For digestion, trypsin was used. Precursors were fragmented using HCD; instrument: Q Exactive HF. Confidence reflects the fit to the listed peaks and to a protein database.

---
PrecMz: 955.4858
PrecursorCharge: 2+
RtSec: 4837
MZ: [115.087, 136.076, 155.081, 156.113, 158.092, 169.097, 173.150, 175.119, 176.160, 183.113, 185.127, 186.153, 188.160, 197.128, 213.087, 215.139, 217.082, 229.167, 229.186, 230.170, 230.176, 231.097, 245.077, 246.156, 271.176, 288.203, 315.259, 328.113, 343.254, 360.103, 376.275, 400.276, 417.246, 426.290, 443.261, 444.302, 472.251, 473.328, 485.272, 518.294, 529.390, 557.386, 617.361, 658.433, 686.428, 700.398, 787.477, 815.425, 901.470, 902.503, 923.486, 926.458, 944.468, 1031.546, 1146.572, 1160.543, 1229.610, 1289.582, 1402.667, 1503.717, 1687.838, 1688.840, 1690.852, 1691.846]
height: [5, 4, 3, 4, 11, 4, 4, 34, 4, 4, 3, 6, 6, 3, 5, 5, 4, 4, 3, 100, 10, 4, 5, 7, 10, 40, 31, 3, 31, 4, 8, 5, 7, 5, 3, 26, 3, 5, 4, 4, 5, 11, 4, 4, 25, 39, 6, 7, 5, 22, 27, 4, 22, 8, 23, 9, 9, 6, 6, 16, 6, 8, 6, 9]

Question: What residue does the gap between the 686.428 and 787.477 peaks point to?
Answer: With a residue mass of 101.048, threonine (T) matches the gap of 101.049.

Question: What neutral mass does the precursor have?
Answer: 1908.957 Da; that is (m/z − 1.00728) times 2.

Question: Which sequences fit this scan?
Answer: (+229.16)-ITLETDEDM(+15.99)VTEIR [99%]

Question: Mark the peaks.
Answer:
* 175.119 = y1
* 288.203 = y2
* 417.246 = y3
* 518.294 = y4
* 617.361 = y5
* 343.254 = b1
* 444.302 = b2
* 557.386 = b3
* 686.428 = b4
* 787.477 = b5
* 902.503 = b6
* 1031.546 = b7
* 1146.572 = b8
* 158.092 = y1-NH3
* 271.176 = y2-NH3
* 700.398 = y6-CH4SO
* 815.425 = y7-CH4SO
* 944.468 = y8-CH4SO
* 1160.543 = y10-CH4SO
* 1289.582 = y11-CH4SO
* 1402.667 = y12-CH4SO
* 1503.717 = y13-CH4SO
* 426.290 = b2-H2O
* 1229.610 = b9-CH4SO
* 315.259 = a1
* 529.390 = a3
* 658.433 = a4
* 923.486 = parent-CH4SO^2+
* 197.128 = internal TL-H2O
* 213.087 = internal ET-H2O
* 215.139 = internal TL
* 217.082 = internal TD
* 231.097 = internal ET
* 245.077 = internal DE
* 360.103 = internal DED
* 230.170 = whole tag

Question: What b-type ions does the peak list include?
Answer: b1, b2, b3, b4, b5, b6, b7 and b8.